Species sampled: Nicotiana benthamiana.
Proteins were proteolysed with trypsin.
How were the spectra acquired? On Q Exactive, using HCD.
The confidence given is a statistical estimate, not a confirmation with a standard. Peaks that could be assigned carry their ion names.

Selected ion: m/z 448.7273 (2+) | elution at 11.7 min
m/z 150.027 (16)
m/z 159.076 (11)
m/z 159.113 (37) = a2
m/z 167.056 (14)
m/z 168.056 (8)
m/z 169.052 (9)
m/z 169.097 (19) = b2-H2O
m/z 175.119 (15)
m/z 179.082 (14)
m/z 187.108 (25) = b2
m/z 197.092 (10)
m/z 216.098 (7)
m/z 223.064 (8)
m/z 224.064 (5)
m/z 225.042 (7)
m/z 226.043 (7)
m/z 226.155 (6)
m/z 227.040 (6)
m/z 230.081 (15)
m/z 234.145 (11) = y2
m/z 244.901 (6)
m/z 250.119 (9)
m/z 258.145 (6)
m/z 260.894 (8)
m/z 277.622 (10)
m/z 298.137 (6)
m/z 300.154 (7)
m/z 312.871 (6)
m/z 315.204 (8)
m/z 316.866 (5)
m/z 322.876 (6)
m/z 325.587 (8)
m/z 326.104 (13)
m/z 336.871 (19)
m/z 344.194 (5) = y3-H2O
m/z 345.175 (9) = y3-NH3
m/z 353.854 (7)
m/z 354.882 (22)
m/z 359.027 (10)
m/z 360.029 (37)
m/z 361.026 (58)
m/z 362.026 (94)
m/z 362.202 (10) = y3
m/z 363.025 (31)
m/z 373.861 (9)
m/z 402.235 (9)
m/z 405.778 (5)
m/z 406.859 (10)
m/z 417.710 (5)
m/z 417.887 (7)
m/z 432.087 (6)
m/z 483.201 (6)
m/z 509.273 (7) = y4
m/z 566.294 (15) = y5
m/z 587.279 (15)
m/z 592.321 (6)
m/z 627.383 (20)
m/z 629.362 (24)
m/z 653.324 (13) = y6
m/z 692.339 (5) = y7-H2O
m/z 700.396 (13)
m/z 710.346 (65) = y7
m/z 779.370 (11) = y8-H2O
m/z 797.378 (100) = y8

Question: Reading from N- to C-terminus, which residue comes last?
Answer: K, that is, lysine.

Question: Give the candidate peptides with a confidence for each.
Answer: VSGSGFQSK [near certain, 99%]

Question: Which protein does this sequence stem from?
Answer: Xyloglucan endotransglucosylase/hydrolase (LOC104216637, A0A1U7VAI7, Nicotiana sylvestris), residues 53 to 61; the same sequence is also encoded elsewhere (other genes: 3).

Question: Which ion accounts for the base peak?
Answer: The ion y8 gives the peak at m/z 797.378; it corresponds to the last 8 residues (SGSGFQSK), charge 1+.

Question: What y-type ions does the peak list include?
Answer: y2, y3, y4, y5, y6, y7 and y8.